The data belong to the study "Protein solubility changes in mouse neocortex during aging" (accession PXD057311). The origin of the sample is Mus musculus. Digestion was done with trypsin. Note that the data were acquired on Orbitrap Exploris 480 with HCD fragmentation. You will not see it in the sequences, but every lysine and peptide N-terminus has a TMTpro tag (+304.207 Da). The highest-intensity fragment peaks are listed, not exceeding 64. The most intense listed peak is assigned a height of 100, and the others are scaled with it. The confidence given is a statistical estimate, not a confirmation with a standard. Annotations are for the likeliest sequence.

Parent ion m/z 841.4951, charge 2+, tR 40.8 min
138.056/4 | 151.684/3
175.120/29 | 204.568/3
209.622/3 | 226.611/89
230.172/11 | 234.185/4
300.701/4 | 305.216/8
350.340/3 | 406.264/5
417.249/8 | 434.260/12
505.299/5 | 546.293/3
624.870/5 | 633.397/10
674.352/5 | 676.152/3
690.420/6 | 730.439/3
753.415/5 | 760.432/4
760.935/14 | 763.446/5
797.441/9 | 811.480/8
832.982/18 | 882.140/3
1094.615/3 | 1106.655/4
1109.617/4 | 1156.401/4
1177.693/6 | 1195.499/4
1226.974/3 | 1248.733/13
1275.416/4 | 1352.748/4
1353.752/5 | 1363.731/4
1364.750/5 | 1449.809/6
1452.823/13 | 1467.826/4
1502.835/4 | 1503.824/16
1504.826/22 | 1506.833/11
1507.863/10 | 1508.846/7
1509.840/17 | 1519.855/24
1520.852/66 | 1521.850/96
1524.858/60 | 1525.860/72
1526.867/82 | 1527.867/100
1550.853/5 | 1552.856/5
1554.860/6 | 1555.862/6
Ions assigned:
- 175.120: y1 +R
- 417.249: y3 +LE
- 546.293: y4 +E
- 674.352: y5 +Q
- 1106.655: y6 +K
- 1177.693: y7 +A
- 1248.733: y8 +A
- 624.870: y8(2+)
- 434.260: b1 +E
- 505.299: b2 +A
- 1507.863: b8
- 406.264: a1
- 832.982: parent-17(2+)
- 305.216: cleaved tag
Candidate: EAAKQELER (prob. 90%)
Modified residues: only the fixed ones | Formula: C60[13C]14H126N16[15N]4O23 | Calculated mass: 1680.9656 Da | Error: +6.0 ppm | Backbone bonds with an ion: 7 of 8 | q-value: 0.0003 | Measured neutral mass: 1680.976 Da | Residues whose order the peaks leave open: L7-E8